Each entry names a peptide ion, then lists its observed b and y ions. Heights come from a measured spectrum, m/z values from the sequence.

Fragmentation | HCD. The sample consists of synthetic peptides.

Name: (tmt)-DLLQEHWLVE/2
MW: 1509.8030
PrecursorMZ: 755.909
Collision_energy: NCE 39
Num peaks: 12
148.060 2 y1
247.129 5 y2
345.197 13 b1
458.281 22 b2
483.266 100 b6++
571.365 38 b3
576.306 22 b7++
632.848 12 b8++
682.382 1 b9++
699.424 45 b4
828.466 99 b5
965.525 16 b6

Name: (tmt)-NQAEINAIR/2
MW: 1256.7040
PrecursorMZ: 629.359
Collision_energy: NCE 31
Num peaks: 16
175.119 69 y1
288.203 5 y2
344.213 26 b1
359.240 5 y3
472.272 23 b2
473.283 9 y4
543.309 17 b3
586.367 46 y5
672.351 100 b4
715.410 14 y6
785.435 41 b5
786.447 39 y7
899.478 35 b6
914.505 35 y8
970.516 79 b7
1083.600 47 b8

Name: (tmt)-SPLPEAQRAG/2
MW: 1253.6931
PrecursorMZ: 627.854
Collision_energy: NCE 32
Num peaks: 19
147.076 2 y2
303.178 3 y3
317.202 76 b1
364.688 5 y7++
414.255 1 b2
431.236 2 y4
469.756 1 y9++
502.273 36 y5
527.339 51 b3
554.819 41 b8++
590.338 10 b9++
624.392 1 b4
631.316 2 y6
728.369 39 y7
753.434 40 b5
824.472 16 b6
841.453 5 y8
938.505 100 y9
952.530 9 b7

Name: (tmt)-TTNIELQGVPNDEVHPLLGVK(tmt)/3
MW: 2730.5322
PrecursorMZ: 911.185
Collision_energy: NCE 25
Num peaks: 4
773.943 50 y12++
855.586 100 y6
938.984 50 b15++
1185.668 50 b9

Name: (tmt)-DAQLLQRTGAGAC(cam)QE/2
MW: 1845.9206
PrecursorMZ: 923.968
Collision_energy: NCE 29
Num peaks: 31
148.060 3 y1
276.119 13 y2
345.197 100 b1
416.234 31 b2
436.150 23 y3
527.814 11 b7++
544.293 58 b3
564.208 4 y5
578.338 5 b8++
606.849 4 b9++
635.245 3 y6
642.367 12 b10++
657.377 43 b4
670.878 11 b11++
692.267 6 y7
706.396 11 b12++
770.461 32 b5
786.412 21 b13++
793.315 7 y8
850.441 32 b14++
898.520 20 b6
949.416 14 y9
1054.621 6 b7
1077.474 14 y10
1155.668 3 b8
1190.558 14 y11
1283.727 3 b10
1303.642 12 y12
1411.786 4 b12
1431.701 6 y13
1502.738 24 y14

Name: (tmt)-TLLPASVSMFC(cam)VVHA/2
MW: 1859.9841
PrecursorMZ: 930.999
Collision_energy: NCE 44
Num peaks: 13
227.114 58 y2
326.182 8 y3
331.218 44 b1
425.251 2 y4
444.302 80 b2
557.386 100 b3
654.439 2 b4
725.476 24 b5
812.508 27 b6
911.576 8 b7
998.608 15 b8
1129.649 4 b9
1276.717 2 b10

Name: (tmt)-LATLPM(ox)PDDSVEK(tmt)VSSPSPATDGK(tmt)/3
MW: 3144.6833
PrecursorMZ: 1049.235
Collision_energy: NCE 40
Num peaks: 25
343.254 54 b1
376.276 13 y1
414.291 58 b2
433.297 94 y2
515.339 100 b3
548.324 14 y3
628.423 46 b4
649.372 13 y4
720.409 4 y5
725.476 4 b5
816.472 7 y12++
817.462 38 y6
872.511 3 b6
880.993 2 y13++
904.494 9 y7
930.528 3 y14++
974.044 4 y15++
1001.547 34 y8
1031.557 3 y16++
1088.578 10 y9
1137.597 5 y18++
1175.611 20 y10
1199.618 3 b9
1274.679 8 y11
1366.707 2 y22++

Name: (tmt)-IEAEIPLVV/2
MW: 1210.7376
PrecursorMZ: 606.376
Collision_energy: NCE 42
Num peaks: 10
118.086 1 y1
217.155 9 y2
343.254 8 b1
427.292 1 y4
472.297 13 b2
543.334 17 b3
672.377 100 b4
785.461 61 b5
882.513 6 b6
995.597 4 b7

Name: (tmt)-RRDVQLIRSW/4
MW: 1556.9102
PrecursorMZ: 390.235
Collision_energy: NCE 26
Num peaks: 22
181.462 3 b2+++
205.097 9 y1
219.805 100 b3+++
252.827 4 b4+++
271.690 3 b2++
292.129 6 y2
295.514 35 b5+++
329.203 17 b3++
333.208 11 b6+++
378.738 34 b4++
386.271 3 b1
422.937 7 b8+++
442.767 27 b5++
448.230 45 y3
451.266 9 y7++
451.947 6 b9+++
499.309 18 b6++
555.851 8 b7++
561.314 55 y4
674.398 46 y5
802.457 13 y6
901.525 44 y7